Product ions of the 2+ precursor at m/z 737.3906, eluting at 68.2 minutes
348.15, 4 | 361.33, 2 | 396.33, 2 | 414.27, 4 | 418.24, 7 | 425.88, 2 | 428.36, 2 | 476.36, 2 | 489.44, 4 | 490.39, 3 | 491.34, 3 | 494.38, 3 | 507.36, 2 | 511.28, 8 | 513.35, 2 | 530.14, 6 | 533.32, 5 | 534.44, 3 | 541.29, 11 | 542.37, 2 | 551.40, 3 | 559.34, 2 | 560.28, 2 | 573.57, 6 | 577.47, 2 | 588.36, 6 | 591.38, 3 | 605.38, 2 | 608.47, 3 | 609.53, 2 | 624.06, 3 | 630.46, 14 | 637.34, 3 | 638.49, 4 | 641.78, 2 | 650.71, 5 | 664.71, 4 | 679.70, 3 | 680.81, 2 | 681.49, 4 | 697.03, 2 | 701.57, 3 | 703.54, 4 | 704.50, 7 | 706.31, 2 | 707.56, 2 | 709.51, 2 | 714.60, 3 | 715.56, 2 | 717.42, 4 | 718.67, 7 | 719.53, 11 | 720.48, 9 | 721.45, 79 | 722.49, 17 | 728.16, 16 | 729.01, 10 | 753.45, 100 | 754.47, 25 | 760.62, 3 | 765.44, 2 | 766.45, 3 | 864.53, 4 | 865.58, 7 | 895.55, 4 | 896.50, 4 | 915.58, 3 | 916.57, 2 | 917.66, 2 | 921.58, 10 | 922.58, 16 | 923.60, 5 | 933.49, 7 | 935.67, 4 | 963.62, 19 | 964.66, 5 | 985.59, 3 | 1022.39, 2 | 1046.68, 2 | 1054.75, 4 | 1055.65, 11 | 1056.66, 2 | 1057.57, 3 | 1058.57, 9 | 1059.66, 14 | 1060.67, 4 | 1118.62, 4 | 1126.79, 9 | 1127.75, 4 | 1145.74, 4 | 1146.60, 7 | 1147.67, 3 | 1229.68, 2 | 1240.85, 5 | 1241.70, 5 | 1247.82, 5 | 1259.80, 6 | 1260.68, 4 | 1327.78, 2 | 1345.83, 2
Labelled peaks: 348.15 = y3; 511.28 = y4; 721.45 = y6; 933.49 = y8; 1046.68 = y9; 1145.74 = y10; 428.36 = b3; 541.29 = b4; 638.49 = b5; 753.45 = b6; 963.62 = b8; 1126.79 = b9; 1327.78 = b11; 915.58 = y8-H2O; 513.35 = a4; 542.37 = b4 M+1; 722.49 = y6 M+1; 754.47 = b6 M+1; 964.66 = b8 M+1
Peptide candidates: {"[Carbamidomethyl]-RDVLPDPIYNSK": "strong, 85%", "anything else": "very weak, 15%"}
Mods: carbamidomethylation on the N-terminus
Formula: C65H104N18O21
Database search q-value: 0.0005
Measured neutral mass: 1472.767 Da
Residues the ladder does not order: R1-D2, P7-I8, N10-S11

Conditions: This one is from Bacillus subtilis subsp. subtilis str. 168. The sample: strain: 168 trp+; material: cells; extract: trypsin digest; method: LTQ Orbitrap Elite, CID. Digestion: trypsin. The data were collected using CID fragmentation. MS2 resolution: low (0.5 m/z tolerance).